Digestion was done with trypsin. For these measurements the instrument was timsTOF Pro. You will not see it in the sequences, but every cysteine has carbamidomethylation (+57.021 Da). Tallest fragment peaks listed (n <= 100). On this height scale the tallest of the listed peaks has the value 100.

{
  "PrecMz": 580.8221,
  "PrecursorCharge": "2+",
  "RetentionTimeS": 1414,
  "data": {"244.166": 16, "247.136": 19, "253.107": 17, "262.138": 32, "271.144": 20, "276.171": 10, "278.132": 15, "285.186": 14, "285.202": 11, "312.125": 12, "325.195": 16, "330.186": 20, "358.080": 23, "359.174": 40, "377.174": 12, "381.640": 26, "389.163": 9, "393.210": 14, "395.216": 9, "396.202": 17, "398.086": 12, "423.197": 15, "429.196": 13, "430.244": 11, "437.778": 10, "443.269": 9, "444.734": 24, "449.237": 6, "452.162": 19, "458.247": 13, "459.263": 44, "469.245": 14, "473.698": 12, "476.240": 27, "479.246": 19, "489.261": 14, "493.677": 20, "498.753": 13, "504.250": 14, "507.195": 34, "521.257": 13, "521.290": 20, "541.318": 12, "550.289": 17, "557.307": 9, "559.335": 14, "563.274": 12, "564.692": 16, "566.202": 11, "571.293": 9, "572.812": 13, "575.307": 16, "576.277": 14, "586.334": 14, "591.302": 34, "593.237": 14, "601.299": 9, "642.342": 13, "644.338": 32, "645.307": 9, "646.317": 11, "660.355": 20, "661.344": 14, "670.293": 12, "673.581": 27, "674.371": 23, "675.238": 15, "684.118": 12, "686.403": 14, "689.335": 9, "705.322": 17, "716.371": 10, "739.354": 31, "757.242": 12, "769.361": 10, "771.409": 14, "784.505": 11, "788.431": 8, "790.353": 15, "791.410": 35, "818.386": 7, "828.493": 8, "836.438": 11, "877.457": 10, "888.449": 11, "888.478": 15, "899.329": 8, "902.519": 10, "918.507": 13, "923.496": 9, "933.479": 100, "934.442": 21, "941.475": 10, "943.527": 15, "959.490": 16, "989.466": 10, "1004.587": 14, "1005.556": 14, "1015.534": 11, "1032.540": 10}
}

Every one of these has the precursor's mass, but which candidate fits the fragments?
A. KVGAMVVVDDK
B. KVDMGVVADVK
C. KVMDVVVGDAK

A; KVGAMVVVDDK.

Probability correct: 99%
Assignments: 262.138 -> y2+ | 377.174 -> y3+ | 476.240 -> y4+ | 498.753 -> b10-H2O++ | 575.307 -> y5+ | 586.334 -> b6+ | 674.371 -> y6+ | 933.479 -> y9+ | 1032.540 -> y10+